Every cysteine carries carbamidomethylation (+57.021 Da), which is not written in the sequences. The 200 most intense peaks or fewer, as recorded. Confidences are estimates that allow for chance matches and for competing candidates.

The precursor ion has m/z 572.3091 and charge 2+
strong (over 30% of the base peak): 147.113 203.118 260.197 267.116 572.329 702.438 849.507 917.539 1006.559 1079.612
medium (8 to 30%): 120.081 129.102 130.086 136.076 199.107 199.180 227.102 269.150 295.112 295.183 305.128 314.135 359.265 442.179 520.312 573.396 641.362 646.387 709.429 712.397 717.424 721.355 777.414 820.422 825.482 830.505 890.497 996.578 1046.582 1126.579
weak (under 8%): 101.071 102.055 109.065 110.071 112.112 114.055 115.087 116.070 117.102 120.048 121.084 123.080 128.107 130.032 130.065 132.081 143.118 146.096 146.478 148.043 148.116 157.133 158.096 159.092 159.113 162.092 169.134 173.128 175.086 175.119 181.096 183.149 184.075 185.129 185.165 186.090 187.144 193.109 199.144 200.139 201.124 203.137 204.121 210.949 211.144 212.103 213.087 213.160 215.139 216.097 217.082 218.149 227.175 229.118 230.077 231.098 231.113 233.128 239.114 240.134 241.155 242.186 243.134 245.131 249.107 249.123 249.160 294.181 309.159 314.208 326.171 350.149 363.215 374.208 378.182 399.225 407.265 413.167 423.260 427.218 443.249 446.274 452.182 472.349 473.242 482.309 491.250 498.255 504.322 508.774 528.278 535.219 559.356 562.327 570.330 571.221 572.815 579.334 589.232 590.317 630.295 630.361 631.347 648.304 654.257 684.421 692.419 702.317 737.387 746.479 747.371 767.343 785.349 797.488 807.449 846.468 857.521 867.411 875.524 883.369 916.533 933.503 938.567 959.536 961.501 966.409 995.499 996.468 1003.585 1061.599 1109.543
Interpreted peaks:
* 147.113 = y(1)+ +K
* 260.197 = y(2)+ +L
* 359.265 = y(3)+ +V
* 472.349 = y(4)+ +L
* 702.438 = y(6)+ +ET
* 849.507 = y(7)+ +F
* 996.578 = y(8)+ +F
* 295.112 = b(2)+ +M[Oxidation]F
* 442.179 = b(3)+ +F
* 785.349 = b(6)+ +ETL
* 129.102 = y(1)-H2O+
* 130.086 = y(1)-NH3+
* 242.186 = y(2)-H2O+
* 231.113 = b(2)-CH4SO+
* 378.182 = b(3)-CH4SO+
* 654.257 = b(5)-H2O+
* 721.355 = b(6)-CH4SO+
* 767.343 = b(6)-H2O+
* 820.422 = b(7)-CH4SO+
* 933.503 = b(8)-CH4SO+
* 120.048 = a(1)+
* 267.116 = a(2)+
* 314.208 = TLV internal
* 443.249 = ETLV internal
* 491.250 = FETL internal
* 102.055 = imm(E)
* 120.081 = imm(F)
* 121.084 = imm(F) M+1
* 148.116 = y(1)+ M+1
Peptide matches:
* M[Oxidation]FFETLVLK, very strong, 99%
Modified residues: oxidation on M1
Chemical formula: C55H86N10O14S
Monoisotopic mass: 1142.6046 Da
Precursor error: -0.8 ppm
Intensity explained: 40%
Bond coverage: 7 of 8
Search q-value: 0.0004
Order taken from the database: E4-T5

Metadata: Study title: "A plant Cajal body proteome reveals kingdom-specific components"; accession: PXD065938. Material from Nicotiana benthamiana was analysed. Recorded for this sample: material: leaf nuclear fractions and isolated Cajal bodies; extract: fluorescence-activated sorted nuclei and particles, crosslink reversed; method: label-free, Orbitrap Exploris 480, top20 HCD; pooled peak list. For digestion, trypsin was used. Fragment peaks have been charge-reduced to 1+ wherever their charge could be determined.